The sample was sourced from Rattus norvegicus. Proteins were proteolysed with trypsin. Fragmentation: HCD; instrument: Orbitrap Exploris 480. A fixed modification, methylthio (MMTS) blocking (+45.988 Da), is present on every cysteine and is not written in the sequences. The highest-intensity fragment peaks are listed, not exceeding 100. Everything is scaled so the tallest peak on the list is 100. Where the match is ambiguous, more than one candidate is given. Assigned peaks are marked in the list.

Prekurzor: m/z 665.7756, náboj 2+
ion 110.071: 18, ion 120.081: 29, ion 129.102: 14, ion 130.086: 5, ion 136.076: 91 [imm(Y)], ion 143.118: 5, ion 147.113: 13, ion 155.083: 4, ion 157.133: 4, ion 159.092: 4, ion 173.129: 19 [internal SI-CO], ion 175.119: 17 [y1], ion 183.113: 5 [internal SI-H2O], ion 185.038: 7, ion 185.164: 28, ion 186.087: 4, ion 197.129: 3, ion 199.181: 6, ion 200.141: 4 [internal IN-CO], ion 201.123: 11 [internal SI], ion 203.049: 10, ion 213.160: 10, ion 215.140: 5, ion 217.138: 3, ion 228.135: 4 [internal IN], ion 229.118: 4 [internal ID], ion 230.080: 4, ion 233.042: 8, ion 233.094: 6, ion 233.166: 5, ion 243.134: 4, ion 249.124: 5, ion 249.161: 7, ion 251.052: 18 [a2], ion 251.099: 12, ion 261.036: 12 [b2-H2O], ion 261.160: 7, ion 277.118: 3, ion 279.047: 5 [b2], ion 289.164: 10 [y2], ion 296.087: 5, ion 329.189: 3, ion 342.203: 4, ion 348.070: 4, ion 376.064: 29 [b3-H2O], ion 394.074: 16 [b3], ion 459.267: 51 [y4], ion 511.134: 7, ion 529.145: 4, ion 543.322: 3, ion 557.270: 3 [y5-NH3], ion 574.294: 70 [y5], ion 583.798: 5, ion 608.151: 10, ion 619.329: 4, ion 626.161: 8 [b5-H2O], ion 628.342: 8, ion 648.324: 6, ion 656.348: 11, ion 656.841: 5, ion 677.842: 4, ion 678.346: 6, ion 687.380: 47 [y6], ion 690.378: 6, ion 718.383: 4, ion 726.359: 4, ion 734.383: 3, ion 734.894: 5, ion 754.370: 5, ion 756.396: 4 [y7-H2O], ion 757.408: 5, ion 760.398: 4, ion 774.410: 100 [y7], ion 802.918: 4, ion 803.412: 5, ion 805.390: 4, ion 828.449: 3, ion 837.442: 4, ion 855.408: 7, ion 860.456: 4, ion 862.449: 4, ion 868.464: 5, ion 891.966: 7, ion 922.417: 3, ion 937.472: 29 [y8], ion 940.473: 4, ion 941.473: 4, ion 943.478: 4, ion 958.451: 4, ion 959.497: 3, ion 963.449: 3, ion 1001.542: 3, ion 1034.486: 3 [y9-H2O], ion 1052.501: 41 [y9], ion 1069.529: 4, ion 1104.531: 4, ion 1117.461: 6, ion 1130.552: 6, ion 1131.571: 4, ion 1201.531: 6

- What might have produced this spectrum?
  ECDYSIDGINR
Estimated probability: 0.99

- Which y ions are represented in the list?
  y1, y2, y4, y5, y6, y7, y8 and y9.

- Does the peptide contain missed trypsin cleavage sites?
  None present.

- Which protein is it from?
  Talin 2 (Tln2, D3ZA84), residues 1664 to 1674 (other genes whose proteins hold it: 1).